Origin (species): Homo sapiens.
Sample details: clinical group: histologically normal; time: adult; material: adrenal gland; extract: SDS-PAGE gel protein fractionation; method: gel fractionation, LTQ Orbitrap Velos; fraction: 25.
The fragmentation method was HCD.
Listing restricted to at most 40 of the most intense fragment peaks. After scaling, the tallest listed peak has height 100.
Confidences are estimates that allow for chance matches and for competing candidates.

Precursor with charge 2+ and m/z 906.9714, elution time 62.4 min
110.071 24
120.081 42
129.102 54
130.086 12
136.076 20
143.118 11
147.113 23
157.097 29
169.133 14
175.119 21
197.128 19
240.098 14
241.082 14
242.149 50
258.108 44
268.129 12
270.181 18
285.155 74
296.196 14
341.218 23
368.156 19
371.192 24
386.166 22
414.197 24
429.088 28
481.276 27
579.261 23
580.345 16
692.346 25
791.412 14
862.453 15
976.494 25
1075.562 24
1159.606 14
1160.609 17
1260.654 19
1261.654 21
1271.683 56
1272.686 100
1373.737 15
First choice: [Carbamyl]-LQEQPVVNAVIDDTTK (confident)
Modified residues: carbamylation on the N-terminus | Share of listed intensity explained: 48% | Backbone bonds with an ion: 11 of 15 | Organism: Homo sapiens | Neutral mass: 1811.928 Da | Order taken from the database: P5-V6, D12-T15
Marked peaks: 147.11: y1, 579.26: y5, 692.35: y6, 791.41: y7, 862.45: y8, 976.49: y9, 1075.56: y10, 1271.68: y12, 157.10: b1, 285.16: b2, 414.20: b3, 130.09: y1-NH3, 268.13: b2-NH3, 129.10: a1, 296.20: internal PVV, 368.16: internal QEQ-H2O, 386.17: internal QEQ, 481.28: internal PVVNA, 580.35: internal PVVNAV